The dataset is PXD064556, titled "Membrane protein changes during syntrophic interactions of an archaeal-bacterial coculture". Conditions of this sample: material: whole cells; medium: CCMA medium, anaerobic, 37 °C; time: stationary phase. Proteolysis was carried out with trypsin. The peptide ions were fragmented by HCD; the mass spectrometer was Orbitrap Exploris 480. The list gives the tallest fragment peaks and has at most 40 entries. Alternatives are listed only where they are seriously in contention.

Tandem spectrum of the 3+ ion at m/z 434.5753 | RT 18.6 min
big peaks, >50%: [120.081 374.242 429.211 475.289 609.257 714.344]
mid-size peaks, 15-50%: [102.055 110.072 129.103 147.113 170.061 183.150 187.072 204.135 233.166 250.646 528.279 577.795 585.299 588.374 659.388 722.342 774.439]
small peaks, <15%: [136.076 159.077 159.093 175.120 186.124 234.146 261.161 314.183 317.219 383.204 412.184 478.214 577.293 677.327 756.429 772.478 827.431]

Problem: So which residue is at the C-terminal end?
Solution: Lysine, written K.

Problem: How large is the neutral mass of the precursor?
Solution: The calculation (m/z − 1.00728) × 3 returns 1300.704 Da.

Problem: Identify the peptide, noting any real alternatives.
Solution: KGQDVGELTGLGK (very strong)

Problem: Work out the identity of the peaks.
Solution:
- 147.11: y1 +K
- 204.14: y2 +G
- 317.22: y3 +L
- 374.24: y4 +G
- 475.29: y5 +T
- 588.37: y6 +L
- 774.44: y8 +GE
- 186.12: b2 +KG
- 314.18: b3 +Q
- 429.21: b4 +D
- 528.28: b5 +V
- 585.30: b6 +G
- 714.34: b7 +E
- 827.43: b8 +L
- 129.10: y1-18
- 756.43: y8-18
- 412.18: b4-17
- 159.08: internal TG
- 187.07: internal GE
- 102.06: immonium E

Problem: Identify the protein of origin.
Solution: 4-hydroxy-tetrahydrodipicolinate reductase (dapB, Q6LYR5, Methanococcus maripaludis), residues 41 to 53.

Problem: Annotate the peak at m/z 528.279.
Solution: The ion at m/z 528.279 is b5, corresponding to the first 5 residues (KGQDV), charge 1+.

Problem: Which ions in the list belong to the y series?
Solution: y1, y2, y3, y4, y5, y6 and y8.